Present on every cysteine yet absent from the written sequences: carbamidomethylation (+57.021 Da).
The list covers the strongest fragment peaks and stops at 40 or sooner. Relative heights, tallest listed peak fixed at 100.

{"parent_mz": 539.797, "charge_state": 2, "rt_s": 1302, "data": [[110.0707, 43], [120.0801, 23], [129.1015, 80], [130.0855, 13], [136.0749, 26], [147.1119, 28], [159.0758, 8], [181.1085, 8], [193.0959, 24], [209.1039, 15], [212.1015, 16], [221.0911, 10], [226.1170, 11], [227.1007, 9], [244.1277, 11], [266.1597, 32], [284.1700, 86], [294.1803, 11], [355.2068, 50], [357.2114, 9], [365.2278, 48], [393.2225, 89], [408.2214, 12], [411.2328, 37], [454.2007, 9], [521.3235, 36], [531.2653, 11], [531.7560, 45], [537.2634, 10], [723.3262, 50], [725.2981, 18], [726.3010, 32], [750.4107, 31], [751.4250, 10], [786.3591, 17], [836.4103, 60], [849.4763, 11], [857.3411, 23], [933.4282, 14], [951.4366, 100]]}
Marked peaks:
y_1: 147.1119
y_5++: 294.1803
y_6: 750.4107
y_7: 849.4763
b_2: 159.0758
y_1-H2O: 129.1015
y_1-NH3: 130.0855
b_3-H2O: 212.1015
Imm-Y: 136.0749
Best match: ASAVYQALQK
How sure: 0.90
Source protein: Lysophospholipase-like protein 1 (LYPLAL1, Q5VWZ2) | Residues: 154-163 | Protein's organism: Homo sapiens

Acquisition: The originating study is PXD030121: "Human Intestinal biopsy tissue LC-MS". Taxonomy: Homo sapiens. Recorded for this sample: material: colon biopsy tissue; clinical group: severe ulcerative colitis; treatment: none (no infliximab history). Protease used: trypsin. Note that the data were acquired on Orbitrap Exploris 480 with HCD fragmentation.